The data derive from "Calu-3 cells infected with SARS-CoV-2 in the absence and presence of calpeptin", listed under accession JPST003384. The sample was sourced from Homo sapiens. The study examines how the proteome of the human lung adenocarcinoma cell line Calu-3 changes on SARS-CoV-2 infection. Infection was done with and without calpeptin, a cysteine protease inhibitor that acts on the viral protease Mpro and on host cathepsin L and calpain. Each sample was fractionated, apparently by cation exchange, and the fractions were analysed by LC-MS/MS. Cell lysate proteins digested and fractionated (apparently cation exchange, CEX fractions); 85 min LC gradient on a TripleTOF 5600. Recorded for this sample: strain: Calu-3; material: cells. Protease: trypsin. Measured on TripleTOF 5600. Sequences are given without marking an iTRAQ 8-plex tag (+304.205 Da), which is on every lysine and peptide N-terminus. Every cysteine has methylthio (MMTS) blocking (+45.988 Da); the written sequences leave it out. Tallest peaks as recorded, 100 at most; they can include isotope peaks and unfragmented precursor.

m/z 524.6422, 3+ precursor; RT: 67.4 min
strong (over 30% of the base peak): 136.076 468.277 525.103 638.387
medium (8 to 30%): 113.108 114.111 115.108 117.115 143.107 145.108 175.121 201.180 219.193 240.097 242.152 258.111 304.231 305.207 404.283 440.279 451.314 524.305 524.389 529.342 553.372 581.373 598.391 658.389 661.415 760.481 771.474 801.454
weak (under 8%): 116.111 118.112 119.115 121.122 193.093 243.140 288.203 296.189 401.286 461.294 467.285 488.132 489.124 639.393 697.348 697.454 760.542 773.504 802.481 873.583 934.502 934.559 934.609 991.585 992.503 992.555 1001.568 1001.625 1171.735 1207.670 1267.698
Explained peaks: 175.121: y1, 288.203: y2, 401.286: y3, 529.342: y4, 658.389: y5, 771.474: y6, 468.277: b1, 638.387: b3, 801.454: b4, 1267.698: b8-NH3, 440.279: a1, 553.372: a2, 240.097: int. EQ-H2O, 242.152: int. QL, 258.111: int. EQ, 136.076: imm Y, 113.108: reporter, 114.111: reporter, 115.108: reporter, 116.111: reporter, 117.115: reporter, 118.112: reporter, 119.115: reporter, 121.122: reporter, 639.393: b3 13C
What it could be:
1. YLGYLEQLLR - confident, 99%
Mass error: +1.4 ppm; Backbone bonds with an ion: 8 of 9; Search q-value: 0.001; From protein: Alpha-S1-casein (CSN1S1, P02662); Protein positions: 106-115; Organism: Bos taurus; Measured neutral mass: 1570.905 Da; Order taken from the database: L2-G3